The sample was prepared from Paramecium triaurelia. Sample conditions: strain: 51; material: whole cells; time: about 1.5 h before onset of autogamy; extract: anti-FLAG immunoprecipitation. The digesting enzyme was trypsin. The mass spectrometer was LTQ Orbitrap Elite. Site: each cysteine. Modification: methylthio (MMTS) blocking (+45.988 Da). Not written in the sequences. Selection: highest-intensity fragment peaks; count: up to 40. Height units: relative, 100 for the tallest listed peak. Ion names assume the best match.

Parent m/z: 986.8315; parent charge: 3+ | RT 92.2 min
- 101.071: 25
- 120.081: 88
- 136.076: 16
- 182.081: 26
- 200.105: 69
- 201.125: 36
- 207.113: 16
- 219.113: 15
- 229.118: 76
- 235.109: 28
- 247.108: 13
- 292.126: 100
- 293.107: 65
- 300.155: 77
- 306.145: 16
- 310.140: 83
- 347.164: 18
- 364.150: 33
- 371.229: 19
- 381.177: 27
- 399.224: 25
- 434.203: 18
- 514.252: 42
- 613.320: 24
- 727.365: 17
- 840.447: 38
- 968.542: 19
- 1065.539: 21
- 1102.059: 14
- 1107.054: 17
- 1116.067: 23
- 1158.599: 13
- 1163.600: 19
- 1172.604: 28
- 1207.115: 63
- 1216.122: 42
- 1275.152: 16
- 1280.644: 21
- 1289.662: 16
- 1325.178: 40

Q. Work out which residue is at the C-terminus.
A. The residue is tyrosine (Y).

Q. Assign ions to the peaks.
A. y_1 +Y 182.08, y_2 +Q 310.14, y_3 +A 381.18, y_23++ 1280.64, b_2 +VE 229.12, b_3 +A 300.16, b_4 +V 399.22, b_5 +D 514.25, b_6 +V 613.32, b_7 +N 727.37, b_8 +L 840.45, b_9 +K 968.54, b_20++ 1065.54, b_21++ +T 1116.07, b_22++ +I 1172.60, b_23++ +S 1216.12, b_24++ +F 1289.66, b_25++ +A 1325.18, y_3-NH3 364.15, b_21-H2O++ 1107.05, b_22-H2O++ 1163.60, b_23-H2O++ 1207.12, a_2 201.13, a_4 371.23, internal-AQ 200.11, internal-SF-CO 207.11, internal-FA 219.11, internal-SF 235.11, internal-SFA 306.15, internal-SFAQ 434.20, immonium Q 101.07, immonium F 120.08, immonium Y 136.08

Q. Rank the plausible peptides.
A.
  VEAVDVNLKPASTFTNEKGETISFAQY: 0.99

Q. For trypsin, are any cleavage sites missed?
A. The sequence shows 1: after K18.